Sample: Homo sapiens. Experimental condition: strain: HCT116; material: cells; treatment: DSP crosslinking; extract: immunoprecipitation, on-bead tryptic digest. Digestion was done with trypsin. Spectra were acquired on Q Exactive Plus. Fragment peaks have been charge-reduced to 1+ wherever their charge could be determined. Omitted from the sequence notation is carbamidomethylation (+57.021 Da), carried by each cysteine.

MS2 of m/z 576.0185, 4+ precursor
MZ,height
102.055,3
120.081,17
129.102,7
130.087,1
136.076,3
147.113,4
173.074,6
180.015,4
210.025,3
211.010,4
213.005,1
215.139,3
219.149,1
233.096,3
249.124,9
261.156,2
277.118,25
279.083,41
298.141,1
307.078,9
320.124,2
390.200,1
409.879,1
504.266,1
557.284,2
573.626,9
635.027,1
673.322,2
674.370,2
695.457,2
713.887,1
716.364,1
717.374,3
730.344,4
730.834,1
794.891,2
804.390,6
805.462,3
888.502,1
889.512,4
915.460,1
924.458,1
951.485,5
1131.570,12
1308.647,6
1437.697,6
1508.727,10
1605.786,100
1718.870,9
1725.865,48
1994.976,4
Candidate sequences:
1) TYSVVPM(+15.99)TSSDPRAPPCEYK, 60%
Fragment annotation: 102.06 is immonium E | 129.10 is y1-H2O | 130.09 is y1-NH3 | 136.08 is immonium Y | 147.11 is y1 | 1508.73 is b14 | 1605.79 is b15